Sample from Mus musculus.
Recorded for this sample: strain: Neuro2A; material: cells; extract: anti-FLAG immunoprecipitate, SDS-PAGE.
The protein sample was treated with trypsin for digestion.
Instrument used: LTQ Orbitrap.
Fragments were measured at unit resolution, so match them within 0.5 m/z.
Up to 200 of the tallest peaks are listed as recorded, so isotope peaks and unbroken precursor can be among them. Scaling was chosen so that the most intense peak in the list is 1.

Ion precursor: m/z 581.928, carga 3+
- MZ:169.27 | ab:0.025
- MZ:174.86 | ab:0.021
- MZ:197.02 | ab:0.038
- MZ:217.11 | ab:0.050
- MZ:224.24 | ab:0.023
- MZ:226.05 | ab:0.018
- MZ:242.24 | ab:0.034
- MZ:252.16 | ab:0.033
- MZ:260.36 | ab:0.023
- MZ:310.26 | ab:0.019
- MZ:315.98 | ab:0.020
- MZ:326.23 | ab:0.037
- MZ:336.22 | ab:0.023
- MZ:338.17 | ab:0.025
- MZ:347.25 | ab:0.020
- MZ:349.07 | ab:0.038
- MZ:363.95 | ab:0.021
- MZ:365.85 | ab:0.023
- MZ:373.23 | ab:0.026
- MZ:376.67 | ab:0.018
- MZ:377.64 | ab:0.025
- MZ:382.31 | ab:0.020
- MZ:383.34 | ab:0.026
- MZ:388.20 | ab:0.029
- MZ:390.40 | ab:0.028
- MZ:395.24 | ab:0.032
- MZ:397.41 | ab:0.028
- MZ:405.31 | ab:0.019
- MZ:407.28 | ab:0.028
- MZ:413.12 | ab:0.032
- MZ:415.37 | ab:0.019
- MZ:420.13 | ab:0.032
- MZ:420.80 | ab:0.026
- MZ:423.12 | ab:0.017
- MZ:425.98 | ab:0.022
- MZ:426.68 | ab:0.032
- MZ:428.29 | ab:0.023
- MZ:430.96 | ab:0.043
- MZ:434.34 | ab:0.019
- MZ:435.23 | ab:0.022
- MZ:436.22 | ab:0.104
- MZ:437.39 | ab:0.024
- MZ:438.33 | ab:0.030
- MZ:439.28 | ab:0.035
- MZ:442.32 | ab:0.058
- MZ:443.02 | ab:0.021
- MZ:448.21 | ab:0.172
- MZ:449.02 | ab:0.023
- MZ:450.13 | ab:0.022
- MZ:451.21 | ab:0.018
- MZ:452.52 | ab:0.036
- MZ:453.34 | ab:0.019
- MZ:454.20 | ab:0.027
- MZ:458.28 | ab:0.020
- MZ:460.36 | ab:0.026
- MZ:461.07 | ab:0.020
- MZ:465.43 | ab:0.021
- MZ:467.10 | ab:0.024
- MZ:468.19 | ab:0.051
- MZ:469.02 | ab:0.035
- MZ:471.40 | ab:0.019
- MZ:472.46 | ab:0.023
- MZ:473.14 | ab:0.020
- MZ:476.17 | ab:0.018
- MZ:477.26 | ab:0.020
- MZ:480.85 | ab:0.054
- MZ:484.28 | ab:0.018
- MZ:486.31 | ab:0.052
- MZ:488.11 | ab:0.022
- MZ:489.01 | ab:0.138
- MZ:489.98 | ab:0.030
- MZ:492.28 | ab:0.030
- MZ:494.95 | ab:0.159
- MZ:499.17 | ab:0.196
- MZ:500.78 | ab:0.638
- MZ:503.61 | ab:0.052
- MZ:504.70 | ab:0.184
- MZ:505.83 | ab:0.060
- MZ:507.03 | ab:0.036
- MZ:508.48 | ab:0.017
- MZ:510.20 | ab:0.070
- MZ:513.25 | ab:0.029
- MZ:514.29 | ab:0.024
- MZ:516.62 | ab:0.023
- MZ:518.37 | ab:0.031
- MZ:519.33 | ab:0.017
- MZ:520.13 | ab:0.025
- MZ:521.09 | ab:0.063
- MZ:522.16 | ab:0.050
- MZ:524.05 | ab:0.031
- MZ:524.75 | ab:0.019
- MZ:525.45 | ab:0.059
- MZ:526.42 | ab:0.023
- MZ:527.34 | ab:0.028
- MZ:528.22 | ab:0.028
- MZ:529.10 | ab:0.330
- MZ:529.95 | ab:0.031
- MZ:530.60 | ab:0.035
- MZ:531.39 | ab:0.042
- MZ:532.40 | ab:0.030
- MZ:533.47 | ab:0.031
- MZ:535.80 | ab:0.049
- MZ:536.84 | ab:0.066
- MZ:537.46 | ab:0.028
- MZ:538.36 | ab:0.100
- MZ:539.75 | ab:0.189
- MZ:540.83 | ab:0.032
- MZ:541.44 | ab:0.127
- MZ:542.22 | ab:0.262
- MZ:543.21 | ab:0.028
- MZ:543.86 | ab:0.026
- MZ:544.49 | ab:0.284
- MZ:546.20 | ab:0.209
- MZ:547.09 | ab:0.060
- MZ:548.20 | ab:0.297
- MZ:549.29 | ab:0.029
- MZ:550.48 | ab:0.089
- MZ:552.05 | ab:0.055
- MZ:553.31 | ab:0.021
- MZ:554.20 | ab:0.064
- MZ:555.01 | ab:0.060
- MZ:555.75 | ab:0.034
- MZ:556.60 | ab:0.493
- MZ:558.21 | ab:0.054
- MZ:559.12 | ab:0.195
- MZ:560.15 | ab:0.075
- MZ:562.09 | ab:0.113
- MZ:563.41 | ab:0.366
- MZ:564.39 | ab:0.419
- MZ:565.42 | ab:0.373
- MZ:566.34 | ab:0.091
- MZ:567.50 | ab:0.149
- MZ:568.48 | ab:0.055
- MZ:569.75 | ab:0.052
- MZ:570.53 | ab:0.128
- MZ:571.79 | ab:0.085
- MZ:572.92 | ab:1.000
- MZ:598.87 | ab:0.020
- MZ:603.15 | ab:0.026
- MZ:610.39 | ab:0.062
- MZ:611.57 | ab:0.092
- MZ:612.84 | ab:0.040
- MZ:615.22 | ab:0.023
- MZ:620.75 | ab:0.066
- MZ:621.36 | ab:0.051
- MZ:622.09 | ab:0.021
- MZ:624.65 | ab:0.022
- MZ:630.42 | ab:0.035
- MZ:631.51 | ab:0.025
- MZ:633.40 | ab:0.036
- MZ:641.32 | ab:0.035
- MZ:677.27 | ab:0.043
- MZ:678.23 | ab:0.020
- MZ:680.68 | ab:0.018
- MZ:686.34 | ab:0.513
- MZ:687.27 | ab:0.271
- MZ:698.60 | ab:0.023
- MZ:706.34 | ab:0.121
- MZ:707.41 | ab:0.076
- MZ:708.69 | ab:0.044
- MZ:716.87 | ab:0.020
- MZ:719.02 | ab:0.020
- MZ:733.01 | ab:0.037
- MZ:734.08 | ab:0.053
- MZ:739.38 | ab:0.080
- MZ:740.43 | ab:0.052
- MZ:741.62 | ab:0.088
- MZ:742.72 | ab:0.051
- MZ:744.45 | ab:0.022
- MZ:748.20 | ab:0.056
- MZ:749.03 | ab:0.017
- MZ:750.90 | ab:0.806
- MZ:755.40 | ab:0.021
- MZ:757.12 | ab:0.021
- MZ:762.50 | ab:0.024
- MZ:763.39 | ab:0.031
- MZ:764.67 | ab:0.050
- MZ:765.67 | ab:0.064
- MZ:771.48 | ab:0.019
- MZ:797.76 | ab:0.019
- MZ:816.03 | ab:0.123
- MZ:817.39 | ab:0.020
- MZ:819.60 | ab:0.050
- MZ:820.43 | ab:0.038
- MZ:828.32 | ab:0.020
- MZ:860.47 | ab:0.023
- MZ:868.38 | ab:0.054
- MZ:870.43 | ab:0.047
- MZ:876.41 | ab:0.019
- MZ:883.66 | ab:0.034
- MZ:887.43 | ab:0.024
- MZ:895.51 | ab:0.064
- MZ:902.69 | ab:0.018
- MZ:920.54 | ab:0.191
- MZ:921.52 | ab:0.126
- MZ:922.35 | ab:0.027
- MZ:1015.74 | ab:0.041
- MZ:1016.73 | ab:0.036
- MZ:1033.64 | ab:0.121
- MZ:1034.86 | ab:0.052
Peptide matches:
1) LMKMEDKEEC[Propionamide]SSSR [70%]
Peak identities:
- 500.78: y12(3+)
- 686.34: y11(2+)
- 556.60: y9(2+)
- 544.49: y13(3+)
- 499.17: y8(2+)
- 816.03: y13(2+)
- 436.22: y4
- 739.38: y6
- 868.38: y7
- 633.40: b5
- 373.23: b3
- 437.39: y4+i